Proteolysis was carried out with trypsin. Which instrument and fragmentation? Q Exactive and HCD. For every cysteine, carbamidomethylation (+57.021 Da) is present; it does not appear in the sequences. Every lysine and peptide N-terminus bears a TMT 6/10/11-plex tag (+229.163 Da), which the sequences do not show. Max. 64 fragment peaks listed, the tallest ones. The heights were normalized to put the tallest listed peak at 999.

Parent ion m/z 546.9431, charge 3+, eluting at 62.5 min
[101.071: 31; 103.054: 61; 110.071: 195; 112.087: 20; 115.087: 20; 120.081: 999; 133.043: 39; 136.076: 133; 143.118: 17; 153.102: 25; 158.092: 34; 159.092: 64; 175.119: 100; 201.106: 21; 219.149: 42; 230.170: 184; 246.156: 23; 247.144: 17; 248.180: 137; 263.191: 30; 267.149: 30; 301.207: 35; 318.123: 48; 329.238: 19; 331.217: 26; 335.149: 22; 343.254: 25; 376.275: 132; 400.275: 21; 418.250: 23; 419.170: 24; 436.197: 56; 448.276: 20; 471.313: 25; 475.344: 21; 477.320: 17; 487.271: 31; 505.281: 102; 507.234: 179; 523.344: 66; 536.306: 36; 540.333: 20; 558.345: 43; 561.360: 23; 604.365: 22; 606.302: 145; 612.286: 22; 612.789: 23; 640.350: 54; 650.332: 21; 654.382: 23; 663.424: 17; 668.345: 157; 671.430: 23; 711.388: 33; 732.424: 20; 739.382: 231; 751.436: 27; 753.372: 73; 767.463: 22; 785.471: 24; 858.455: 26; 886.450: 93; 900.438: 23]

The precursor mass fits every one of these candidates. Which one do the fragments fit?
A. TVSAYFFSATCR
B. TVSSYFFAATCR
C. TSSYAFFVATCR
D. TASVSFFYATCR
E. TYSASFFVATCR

Candidate C.

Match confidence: 99%
Peak assignments:
120.081: F immonium
739.382: b5
230.170: cleaved tag
507.234: y4
668.345: b4
606.302: y5
136.076: Y immonium
505.281: b3
175.119: y1
886.450: b6
753.372: y6
436.197: y3
640.350: a4
318.123: y2-NH3
219.149: internal FV-CO
133.043: C(cam) immonium
158.092: y1-NH3
711.388: a5
487.271: b3-H2O
331.217: b1
858.455: a6
419.170: y3-NH3
418.250: b2
900.438: y7
335.149: y2
650.332: b4-H2O
112.087: R-NH3 immonium
247.144: internal FV